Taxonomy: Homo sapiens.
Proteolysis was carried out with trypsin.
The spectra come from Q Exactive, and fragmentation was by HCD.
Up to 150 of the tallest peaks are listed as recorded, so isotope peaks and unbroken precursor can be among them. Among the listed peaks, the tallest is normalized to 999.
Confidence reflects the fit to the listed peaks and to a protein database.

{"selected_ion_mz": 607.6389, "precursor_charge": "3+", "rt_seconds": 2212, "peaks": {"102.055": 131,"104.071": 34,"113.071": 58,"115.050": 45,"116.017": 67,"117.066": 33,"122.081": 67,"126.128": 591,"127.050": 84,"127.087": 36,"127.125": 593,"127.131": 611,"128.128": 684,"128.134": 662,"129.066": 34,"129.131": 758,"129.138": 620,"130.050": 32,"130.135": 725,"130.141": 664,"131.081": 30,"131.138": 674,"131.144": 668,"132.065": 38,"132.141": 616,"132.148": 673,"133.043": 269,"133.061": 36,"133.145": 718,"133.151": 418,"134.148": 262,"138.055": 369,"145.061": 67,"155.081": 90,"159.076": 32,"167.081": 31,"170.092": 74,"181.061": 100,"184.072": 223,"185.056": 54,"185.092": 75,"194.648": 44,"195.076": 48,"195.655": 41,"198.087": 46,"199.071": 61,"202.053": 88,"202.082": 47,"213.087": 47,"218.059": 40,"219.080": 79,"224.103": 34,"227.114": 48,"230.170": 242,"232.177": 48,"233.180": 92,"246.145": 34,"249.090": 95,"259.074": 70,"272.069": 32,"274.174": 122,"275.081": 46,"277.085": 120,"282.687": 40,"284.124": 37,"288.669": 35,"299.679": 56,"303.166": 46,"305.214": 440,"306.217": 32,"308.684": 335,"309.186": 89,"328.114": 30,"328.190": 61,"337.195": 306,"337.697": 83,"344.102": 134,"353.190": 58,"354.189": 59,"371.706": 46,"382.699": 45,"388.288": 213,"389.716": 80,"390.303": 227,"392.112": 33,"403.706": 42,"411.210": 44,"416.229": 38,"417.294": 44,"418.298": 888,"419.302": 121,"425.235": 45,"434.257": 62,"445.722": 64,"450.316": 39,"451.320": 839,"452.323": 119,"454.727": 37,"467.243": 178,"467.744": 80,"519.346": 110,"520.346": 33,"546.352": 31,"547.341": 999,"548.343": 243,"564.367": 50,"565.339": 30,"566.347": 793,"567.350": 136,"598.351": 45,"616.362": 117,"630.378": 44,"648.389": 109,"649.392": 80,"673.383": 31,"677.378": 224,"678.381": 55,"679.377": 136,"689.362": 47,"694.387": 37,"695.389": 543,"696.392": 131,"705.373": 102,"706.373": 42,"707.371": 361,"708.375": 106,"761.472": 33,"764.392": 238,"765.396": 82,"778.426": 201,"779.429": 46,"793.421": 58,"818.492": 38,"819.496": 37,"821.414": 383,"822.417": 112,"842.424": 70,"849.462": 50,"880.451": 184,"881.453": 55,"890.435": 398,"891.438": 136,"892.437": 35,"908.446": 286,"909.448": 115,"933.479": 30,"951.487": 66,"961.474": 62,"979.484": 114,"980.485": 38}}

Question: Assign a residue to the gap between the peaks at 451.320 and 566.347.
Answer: Delta = 115.027; match: aspartate (D) (residue mass 115.027).

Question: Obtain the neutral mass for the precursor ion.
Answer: The calculation (m/z − 1.00728) × 3 returns 1819.895 Da.

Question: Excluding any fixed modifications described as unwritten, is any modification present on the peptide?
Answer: Affirmative: a TMTpro tag on the N-terminus, carbamidomethylation on C3, oxidation on M8 and a TMTpro tag on K11.

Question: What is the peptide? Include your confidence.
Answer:
1. [TMTpro]-LEC[Carbamidomethyl]GGSAM[Oxidation]EDK[TMTpro]	firm

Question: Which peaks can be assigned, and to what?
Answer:
- y1, 451.320
- y2, 566.347
- y3, 695.389
- y4, 842.424
- b1, 418.298
- b2, 547.341
- b3, 707.371
- b4, 764.392
- b5, 821.414
- b6, 908.446
- b7, 979.484
- y3-H2O, 677.378
- y4-CH4SO, 778.426
- y5-CH4SO, 849.462
- b3-H2O, 689.362
- b6-H2O, 890.435
- b7-H2O, 961.474
- a1, 390.303
- a2, 519.346
- a3, 679.377
- a5, 793.421
- a6, 880.451
- a7, 951.487
- int. GG, 115.050
- int. GS-CO, 117.066
- int. GS-H2O, 127.050
- int. SA-CO, 131.081
- int. GS, 145.061
- int. SA, 159.076
- int. GGS-H2O, 184.072
- int. GGS, 202.082
- int. C[Carbamidomethyl]G, 218.059
- int. AM[Oxidation], 219.080
- int. M[Oxidation]E-CO, 249.090
- int. M[Oxidation]E-H2O, 259.074
- int. C[Carbamidomethyl]GG, 275.081
- int. M[Oxidation]E, 277.085
- int. M[Oxidation]ED, 392.112
- imm E, 102.055
- imm C(cam), 133.043
- tag ion, 305.214
- tag reporter, 126.128
- tag reporter, 127.125
- tag reporter, 127.131
- tag reporter, 128.128
- tag reporter, 128.134
- tag reporter, 129.131
- tag reporter, 129.138
- tag reporter, 130.135
- tag reporter, 130.141
- tag reporter, 131.138
- tag reporter, 131.144
- tag reporter, 132.141
- tag reporter, 132.148
- tag reporter, 133.145
- tag reporter, 133.151
- tag reporter, 134.148
- tag ion 13C, 306.217
- b1 13C, 419.302
- y1 13C, 452.323
- a2 13C, 520.346
- b2 13C, 548.343
- y2 13C, 567.350
- y3-H2O 13C, 678.381
- y3 13C, 696.392
- b3 13C, 708.375
- b4 13C, 765.396
- y4-CH4SO 13C, 779.429
- b5 13C, 822.417
- a6 13C, 881.453
- b6-H2O 13C, 891.438
- b6-H2O 13C2, 892.437
- b6 13C, 909.448
- b7 13C, 980.485

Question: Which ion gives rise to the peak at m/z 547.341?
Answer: Peak at m/z 547.341, assigned b2: the first 2 residues (LE), charge 1+.

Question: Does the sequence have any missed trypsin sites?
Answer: The peptide contains none.

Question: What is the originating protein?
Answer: Retinaldehyde dehydrogenase 3 (ALDH1A3, P47895), residues 379 to 389.

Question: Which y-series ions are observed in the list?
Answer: y1, y2, y3 and y4.